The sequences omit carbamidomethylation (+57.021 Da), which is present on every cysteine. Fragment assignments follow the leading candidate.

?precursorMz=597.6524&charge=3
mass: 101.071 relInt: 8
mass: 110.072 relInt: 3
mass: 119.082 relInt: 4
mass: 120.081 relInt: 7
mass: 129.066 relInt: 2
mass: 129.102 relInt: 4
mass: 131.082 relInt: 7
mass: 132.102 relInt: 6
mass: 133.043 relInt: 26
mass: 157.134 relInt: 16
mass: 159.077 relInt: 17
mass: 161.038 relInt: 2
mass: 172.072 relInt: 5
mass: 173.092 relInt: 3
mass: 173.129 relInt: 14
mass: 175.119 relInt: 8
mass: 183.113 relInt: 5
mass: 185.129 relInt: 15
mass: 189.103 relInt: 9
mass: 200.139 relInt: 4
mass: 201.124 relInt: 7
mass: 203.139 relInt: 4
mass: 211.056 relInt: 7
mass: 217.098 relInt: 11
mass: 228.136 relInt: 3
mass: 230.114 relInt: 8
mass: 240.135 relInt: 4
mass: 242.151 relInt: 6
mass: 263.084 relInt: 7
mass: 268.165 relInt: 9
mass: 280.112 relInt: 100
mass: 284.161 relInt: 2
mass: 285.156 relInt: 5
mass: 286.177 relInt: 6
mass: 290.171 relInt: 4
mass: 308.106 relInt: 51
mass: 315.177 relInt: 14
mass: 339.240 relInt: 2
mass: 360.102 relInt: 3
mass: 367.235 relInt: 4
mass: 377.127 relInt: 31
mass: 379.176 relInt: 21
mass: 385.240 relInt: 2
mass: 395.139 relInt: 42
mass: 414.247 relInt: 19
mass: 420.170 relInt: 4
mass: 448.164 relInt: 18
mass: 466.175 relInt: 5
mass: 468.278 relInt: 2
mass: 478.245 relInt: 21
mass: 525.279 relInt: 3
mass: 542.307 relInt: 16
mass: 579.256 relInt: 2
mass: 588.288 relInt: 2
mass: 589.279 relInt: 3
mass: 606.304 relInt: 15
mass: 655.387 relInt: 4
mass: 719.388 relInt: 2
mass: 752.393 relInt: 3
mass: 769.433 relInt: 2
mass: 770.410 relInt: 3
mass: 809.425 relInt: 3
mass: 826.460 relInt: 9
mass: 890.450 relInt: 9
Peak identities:
y1: 175.119
y3: 379.176
y4: 478.245
y5: 606.304
y6: 719.388
y8: 890.450
b2: 185.129
b3: 286.177
y3-64: 315.177
y4-64: 414.247
y5-64: 542.307
y5-17: 589.279
y6-64: 655.387
y7-64: 769.433
y8-64: 826.460
b3-18: 268.165
b4-18: 367.235
b5-18: 468.278
b8-18: 770.410
a2: 157.134
internal-LGN: 285.156
imm Q: 101.071
Candidates:
- IATVTQSSLGNLQVGM[Oxidation]R (prob. 99%)
Chemical formula: C74H131N23O26S
Theoretical neutral mass: 1789.9356 Da
Intensity explained: 32%
Backbone bonds with an ion: 8 of 16
Protein: Glycine zipper 2TM domain-containing protein (H16_A0946, Q0KD30)
Location: 138-154
Species: Cupriavidus necator
Neutral mass: 1789.935 Da
Order not shown by the fragments: I1-A2, V4-L9, G10-N11, G15-M16

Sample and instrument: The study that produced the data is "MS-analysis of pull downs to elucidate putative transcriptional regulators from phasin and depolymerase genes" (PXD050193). This sample is of Cupriavidus necator H16 origin. Recorded for this sample: strain: Re2058/pCB113 (derived from H16); material: promoter pull-down eluate from crude protein extract; medium: mineral salts medium with canola oil and urea; treatment: promoter DNA pull-down. The protease here was trypsin. The peptides were measured on Q Exactive HF. Peaks come from MaxQuant's processed lists, in which most multiply charged fragments are given as 1+.